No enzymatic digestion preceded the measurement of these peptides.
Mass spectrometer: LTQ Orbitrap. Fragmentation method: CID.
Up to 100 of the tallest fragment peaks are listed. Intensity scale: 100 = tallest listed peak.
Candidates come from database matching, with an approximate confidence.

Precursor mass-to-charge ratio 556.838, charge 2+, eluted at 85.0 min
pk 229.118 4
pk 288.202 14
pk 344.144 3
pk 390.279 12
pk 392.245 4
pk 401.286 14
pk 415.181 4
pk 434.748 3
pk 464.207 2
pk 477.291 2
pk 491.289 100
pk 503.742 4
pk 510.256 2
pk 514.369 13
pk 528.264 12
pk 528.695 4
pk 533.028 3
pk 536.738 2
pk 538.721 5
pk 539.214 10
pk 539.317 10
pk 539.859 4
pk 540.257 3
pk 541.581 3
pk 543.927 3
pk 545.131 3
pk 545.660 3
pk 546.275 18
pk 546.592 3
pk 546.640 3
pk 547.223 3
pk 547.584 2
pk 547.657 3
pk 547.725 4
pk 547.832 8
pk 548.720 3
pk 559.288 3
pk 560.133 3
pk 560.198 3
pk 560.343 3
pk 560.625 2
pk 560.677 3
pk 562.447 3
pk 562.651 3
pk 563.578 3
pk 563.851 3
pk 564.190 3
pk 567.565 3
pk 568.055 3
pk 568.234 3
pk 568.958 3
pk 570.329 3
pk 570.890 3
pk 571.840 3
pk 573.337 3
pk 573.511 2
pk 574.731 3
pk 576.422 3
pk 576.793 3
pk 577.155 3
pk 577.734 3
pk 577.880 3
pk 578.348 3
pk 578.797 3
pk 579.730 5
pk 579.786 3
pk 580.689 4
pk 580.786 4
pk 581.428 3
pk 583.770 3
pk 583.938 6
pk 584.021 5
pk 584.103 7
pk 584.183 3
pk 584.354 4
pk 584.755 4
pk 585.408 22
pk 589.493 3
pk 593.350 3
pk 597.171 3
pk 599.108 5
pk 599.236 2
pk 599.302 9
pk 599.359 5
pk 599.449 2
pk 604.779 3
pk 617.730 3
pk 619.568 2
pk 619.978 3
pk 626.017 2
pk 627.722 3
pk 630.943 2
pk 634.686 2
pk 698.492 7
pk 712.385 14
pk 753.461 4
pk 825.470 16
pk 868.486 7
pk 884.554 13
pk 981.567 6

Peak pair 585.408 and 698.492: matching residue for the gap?
The two peaks differ by 113.084; this matches leucine or isoleucine (L/I), residue mass 113.084.

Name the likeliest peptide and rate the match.
1. VEDALALIRL - 0.99

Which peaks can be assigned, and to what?
229.118 is b2; 288.202 is y2; 344.144 is b3; 401.286 is y3; 415.181 is b4; 491.289 is b9++; 510.256 is b5-H2O; 514.369 is y4; 528.264 is b5; 547.832 is precursor-H2O++; 585.408 is y5; 599.302 is b6; 698.492 is y6; 712.385 is b7; 825.470 is b8; 884.554 is y8; 981.567 is b9

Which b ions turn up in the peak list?
b2, b3, b4, b5, b6, b7, b8 and b9.

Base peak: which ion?
mz=491.289; ion=b9++; description=the first 9 residues (VEDALALIR), charge 2+